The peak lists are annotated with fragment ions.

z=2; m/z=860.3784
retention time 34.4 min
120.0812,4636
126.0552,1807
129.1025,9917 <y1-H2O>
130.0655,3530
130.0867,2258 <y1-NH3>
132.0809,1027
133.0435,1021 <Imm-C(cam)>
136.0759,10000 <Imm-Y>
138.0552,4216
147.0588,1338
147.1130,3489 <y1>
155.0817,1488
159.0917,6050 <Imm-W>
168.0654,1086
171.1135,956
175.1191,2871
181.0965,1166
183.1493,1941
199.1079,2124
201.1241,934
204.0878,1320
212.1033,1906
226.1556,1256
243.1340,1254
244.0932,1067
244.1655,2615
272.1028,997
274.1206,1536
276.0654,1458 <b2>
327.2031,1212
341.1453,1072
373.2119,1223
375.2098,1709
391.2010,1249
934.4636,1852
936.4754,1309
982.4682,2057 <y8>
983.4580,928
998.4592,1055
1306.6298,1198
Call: DC[+57.0215]LWYPTQNMYTK [about even]
Observed mass: 1718.742 Da

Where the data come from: The material is from Trichuris suis. Enzyme: trypsin. The instrument in this experiment was Q Exactive.